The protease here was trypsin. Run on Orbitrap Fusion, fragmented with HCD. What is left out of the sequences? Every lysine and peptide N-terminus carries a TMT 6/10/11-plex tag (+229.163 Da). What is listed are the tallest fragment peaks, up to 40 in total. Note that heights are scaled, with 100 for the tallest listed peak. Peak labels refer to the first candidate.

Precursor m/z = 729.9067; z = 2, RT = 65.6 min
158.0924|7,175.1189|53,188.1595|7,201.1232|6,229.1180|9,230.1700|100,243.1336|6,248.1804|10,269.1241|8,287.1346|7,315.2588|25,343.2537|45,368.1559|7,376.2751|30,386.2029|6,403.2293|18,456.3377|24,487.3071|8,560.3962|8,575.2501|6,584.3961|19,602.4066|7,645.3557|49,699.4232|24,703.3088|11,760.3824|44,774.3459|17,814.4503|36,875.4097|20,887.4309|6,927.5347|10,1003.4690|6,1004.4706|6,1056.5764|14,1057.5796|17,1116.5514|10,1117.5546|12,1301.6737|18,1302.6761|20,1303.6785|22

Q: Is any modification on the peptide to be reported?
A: No, none to report.

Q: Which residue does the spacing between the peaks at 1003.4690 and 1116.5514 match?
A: The peaks are 113.0824 apart, matching leucine or isoleucine (L/I) with residue mass 113.0841.

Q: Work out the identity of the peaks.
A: tag ion = 230.1700 | y1 = 175.1189 | y5 = 645.3557 | b1 = 343.2537 | y6 = 760.3824 | b5 = 814.4503 | a1 = 315.2588 | b4 = 699.4232 | b2 = 456.3377 | y7 = 875.4097 | b3 = 584.3961 | y3 = 403.2293 | b7 isotope = 1057.5796 | b7 = 1056.5764 | y9 isotope = 1117.5546 | y9 = 1116.5514 | b6 = 927.5347 | int. DL = 229.1180 | y2-NH3 = 287.1346 | y1-NH3 = 158.0924 | y8 isotope = 1004.4706 | int. DL-CO = 201.1232 | y3-NH3 = 386.2029 | y8 = 1003.4690 | int. LE = 243.1336

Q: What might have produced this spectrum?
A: LLQDDLEVER
Certainty: almost certain, 99%
Alternative assignments: none found

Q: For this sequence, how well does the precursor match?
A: Since the calculated m/z is 729.9037, the error works out to +4.1 ppm.

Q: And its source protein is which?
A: Paramyosin, long form (Prm, P35415), residues 46 to 55.

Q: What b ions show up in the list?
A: b1, b2, b3, b4, b5, b6 and b7.